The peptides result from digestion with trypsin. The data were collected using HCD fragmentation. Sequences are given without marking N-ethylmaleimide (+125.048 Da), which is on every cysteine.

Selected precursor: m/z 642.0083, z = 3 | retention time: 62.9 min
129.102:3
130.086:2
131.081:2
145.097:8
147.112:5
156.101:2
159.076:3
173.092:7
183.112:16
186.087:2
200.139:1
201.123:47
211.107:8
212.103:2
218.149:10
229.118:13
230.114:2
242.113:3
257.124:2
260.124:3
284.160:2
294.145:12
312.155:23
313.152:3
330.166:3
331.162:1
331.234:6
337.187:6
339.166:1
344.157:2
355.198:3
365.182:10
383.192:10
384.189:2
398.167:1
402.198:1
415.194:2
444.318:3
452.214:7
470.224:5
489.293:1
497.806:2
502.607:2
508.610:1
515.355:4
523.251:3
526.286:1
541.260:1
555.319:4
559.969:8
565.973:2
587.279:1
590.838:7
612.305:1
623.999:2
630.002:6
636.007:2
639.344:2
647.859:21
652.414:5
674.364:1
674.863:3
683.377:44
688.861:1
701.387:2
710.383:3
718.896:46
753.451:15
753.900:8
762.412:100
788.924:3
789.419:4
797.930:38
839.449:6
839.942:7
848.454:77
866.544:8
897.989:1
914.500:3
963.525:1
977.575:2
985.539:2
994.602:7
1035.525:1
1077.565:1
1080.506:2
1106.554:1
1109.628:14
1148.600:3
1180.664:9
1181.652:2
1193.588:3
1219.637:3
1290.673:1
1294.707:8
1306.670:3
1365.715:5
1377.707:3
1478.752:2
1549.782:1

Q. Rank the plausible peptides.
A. {"EVTASAANADQITHALLAK": "99%"}

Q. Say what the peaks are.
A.
mz,ion
147.112,y1
218.149,y2
331.234,y3
444.318,y4
515.355,y5
652.414,y6
866.544,y8
994.602,y9
497.806,y9^2
1109.628,y10
555.319,y10^2
1180.664,y11
590.838,y11^2
1294.707,y12
647.859,y12^2
683.377,y13^2
718.896,y14^2
762.412,y15^2
797.930,y16^2
848.454,y17^2
565.973,y17^3
897.989,y18^2
229.118,b2
330.166,b3
129.102,y1-H2O
130.086,y1-NH3
200.139,y2-H2O
977.575,y9-NH3
489.293,y9-NH3^2
639.344,y12-NH3^2
674.863,y13-NH3^2
710.383,y14-NH3^2
753.900,y15-NH3^2
788.924,y16-H2O^2
789.419,y16-NH3^2
839.449,y17-H2O^2
839.942,y17-NH3^2
211.107,b2-H2O
312.155,b3-H2O
383.192,b4-H2O
470.224,b5-H2O
541.260,b6-H2O
201.123,a2
636.007,parent-H2O^3
131.081,internal AS-CO
145.097,internal TA-CO
159.076,internal AS
173.092,internal TA
186.087,internal AN
212.103,internal ASA-H2O
230.114,internal ASA
242.113,internal TAS-H2O
257.124,internal AAN
260.124,internal TAS
331.162,internal TASA
344.157,internal SAAN